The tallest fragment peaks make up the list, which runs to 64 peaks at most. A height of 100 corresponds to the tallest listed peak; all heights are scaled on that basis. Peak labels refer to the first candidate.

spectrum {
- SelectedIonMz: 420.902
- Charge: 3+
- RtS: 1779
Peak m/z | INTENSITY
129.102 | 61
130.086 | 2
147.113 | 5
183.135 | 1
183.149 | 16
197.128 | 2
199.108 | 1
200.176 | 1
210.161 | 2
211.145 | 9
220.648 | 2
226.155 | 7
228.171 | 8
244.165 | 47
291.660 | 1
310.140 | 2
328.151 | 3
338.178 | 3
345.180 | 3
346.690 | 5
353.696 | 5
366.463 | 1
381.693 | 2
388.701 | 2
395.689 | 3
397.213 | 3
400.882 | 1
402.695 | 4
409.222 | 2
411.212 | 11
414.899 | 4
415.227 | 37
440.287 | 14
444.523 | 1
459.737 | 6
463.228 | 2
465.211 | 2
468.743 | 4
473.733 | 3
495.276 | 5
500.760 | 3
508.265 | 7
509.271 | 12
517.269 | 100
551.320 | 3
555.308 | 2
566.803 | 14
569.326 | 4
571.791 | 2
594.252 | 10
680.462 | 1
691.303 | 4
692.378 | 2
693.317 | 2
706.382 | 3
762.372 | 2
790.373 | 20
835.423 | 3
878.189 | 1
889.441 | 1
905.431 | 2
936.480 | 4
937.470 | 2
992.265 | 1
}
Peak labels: [(147.113, "y1"), (244.165, "y2"), (440.287, "y4"), (220.648, "y4^2"), (569.326, "y5"), (706.382, "y6"), (353.696, "y6^2"), (835.423, "y7"), (936.480, "y8"), (468.743, "y8^2"), (517.269, "y9^2"), (566.803, "y10^2"), (228.171, "b2"), (555.308, "b5"), (692.378, "b6"), (346.690, "b6^2"), (411.212, "b7^2"), (459.737, "b8^2"), (509.271, "b9^2"), (129.102, "y1-H2O"), (130.086, "y1-NH3"), (226.155, "y2-H2O"), (551.320, "y5-H2O"), (345.180, "y6-NH3^2"), (508.265, "y9-H2O^2"), (210.161, "b2-H2O"), (211.145, "b2-NH3"), (338.178, "b6-NH3^2"), (402.695, "b7-NH3^2"), (500.760, "b9-NH3^2"), (200.176, "a2"), (414.899, "precursor-H2O^3"), (415.227, "precursor-NH3^3"), (197.128, "internal-VP"), (199.108, "internal-PT"), (310.140, "internal-PTE-H2O"), (328.151, "internal-PTE"), (463.228, "internal-HEPV"), (465.211, "internal-PTEH"), (594.252, "internal-PTEHE"), (691.303, "internal-PTEHEP")]
Putative IDs:
- KVPTEHEPVPK - near certain
Elemental formula: C57H93N15O17 | Calculated mass: 1259.6874 Da | Explained intensity: 85% | Cleavages seen: 10 of 10 | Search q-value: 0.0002 | Observed mass: 1259.684 Da | Residues the ladder does not order: none

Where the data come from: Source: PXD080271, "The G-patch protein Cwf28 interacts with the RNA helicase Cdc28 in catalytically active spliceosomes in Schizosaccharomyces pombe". The sample is from Schizosaccharomyces pombe. Recorded for this sample: strain: h- cwf28-TAP::KanMX4; genotype: Cwf28 C-terminally TAP-tagged; material: tandem affinity purification eluate from cells; treatment: bait: Cwf28-TAP; medium: YE + 5S, 32 °C; extract: tandem affinity purification, tryptic digest. Digestion protease: trypsin. Fragment spectra were generated by HCD and measured on LTQ Orbitrap Elite.